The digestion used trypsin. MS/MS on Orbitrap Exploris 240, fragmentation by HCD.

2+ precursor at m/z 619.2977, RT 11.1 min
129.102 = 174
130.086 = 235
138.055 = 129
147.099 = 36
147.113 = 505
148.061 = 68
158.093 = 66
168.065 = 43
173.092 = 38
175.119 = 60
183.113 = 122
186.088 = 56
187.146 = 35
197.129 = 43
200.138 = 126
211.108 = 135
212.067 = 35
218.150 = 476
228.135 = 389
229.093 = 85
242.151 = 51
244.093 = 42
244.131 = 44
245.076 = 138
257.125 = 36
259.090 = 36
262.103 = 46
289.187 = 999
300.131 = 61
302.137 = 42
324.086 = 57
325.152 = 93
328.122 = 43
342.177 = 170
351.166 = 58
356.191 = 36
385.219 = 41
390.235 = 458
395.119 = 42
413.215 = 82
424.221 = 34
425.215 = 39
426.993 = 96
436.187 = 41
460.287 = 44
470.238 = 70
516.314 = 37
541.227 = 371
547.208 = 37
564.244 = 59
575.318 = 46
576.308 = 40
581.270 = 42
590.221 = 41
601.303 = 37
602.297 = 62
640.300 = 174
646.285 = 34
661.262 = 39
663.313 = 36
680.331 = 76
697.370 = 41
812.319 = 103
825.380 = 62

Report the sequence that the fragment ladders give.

A neutral mass of 1236.581 Da follows from the precursor at m/z 619.2977 with charge 2+.

The y series is read from the C-terminus and starts from water plus a proton (19.018):
y1 147.113: +128.095 = K
y2 218.150: +71.037 = A
y3 289.187: +71.037 = A
y4 390.235: +101.048 = T
y5 541.227: +150.992 = C(+47.98)
y6 640.300: +99.073 = V
y8 825.380: +185.080 = possibly A + N, or G + Q
Spacing between the final y ion and MH+: 412.21 = an unread stretch

We read the b series from the N-terminus, starting from a proton (1.007):
b2 228.135: +227.128 = possibly A + R, or L/I + N, or Q + V
b3 342.177: +114.042 = N
b4 413.215: +71.038 = A
b5 470.238: +57.023 = G
b7 697.370: +227.132 = possibly A + R, or L/I + N, or Q + V

Given the precursor mass, the b ion at 470.238 and the y ion at 640.300 break bonds that are 128.06 apart: Q

The steps fix {227.128}NAGQVC[+47.9847]TAAK, where a mass stands for residues that they leave open.

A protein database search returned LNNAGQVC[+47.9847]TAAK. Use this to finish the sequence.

227.128 Da is LN, whose residues add up to 227.127.
Total: 1236.577 Da calculated, 1236.581 Da from the precursor.

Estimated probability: 0.90
Peak identities:
y1	147.113
y2	218.150
y3	289.187
y4	390.235
y5	541.227
y6	640.300
y8	825.380
b2	228.135
b3	342.177
b4	413.215
b5	470.238
b7	697.370
y1-18	129.102
y1-17	130.086
b2-17	211.108
b3-17	325.152
b6-17	581.270
b7-17	680.331
a2	200.138
a4	385.219
internal NA-28	158.093
internal TA	173.092
internal NA	186.088
internal NN	229.093
internal TAA	244.131
internal AGQ	257.125
internal NNA	300.131
internal C[+47.9847]TA	324.086
internal AGQV	356.191